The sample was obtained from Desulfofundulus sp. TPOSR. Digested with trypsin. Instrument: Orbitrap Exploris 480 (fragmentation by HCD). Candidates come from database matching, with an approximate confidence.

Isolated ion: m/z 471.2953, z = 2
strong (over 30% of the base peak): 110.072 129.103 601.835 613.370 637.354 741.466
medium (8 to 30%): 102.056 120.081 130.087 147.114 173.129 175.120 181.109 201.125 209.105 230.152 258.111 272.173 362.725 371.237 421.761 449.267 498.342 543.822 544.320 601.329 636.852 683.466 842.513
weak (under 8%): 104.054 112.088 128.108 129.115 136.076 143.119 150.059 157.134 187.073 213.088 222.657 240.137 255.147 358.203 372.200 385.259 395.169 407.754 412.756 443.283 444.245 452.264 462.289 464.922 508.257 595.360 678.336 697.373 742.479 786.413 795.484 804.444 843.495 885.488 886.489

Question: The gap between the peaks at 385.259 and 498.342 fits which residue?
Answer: The observed gap, 113.083, agrees with the residue mass of leucine or isoleucine (L/I), 113.084.

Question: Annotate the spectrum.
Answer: 613.370 y5, 741.466 y6, 175.120 y1, 421.761 y7 2+, 371.237 y6 2+, 498.342 y4, 842.513 y7, 173.129 a2, 201.125 b2, 272.173 y2, 362.725 y6-NH3 2+, 112.088 immonium R-NH3, 385.259 y3, 412.756 y7-H2O 2+, 255.147 y2-NH3, 462.289 parent-H2O 2+, 129.115 immonium R, 444.245 b4, 595.360 y5-H2O

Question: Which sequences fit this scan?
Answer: VTKDLLPR
Confidence in the match: confident, 99%
Close rivals: n/a